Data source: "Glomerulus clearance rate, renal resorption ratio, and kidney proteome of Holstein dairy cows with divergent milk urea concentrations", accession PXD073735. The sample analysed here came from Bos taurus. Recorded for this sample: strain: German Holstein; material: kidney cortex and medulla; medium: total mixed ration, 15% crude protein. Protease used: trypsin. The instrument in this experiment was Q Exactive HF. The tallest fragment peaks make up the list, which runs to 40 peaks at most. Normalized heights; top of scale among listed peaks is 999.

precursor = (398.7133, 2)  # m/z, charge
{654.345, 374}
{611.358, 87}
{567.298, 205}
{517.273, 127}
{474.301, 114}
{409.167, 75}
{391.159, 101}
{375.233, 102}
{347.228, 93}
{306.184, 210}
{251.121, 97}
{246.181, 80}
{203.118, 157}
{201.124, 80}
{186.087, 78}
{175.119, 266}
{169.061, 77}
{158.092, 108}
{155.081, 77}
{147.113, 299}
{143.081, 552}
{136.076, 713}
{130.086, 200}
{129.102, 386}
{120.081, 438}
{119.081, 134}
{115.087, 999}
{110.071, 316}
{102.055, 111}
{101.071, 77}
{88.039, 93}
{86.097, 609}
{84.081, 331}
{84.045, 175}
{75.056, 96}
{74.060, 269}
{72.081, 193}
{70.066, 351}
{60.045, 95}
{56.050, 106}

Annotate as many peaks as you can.
147.113 = y1 +K; 246.181 = y2 +V; 347.228 = y3 +T; 654.345 = y6 +SGY; 143.081 = b2 +AA; 129.102 = y1-H2O; 130.086 = y1-NH3; 115.087 = a2; 60.045 = imm. S; 72.081 = imm. V; 74.060 = imm. T; 84.081 = imm. K-NH3; 136.076 = imm. Y

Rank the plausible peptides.
AASGYTVK 98%

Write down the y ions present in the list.
y1, y2, y3 and y6.

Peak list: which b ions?
b2.

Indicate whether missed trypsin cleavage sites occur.
No missed sites.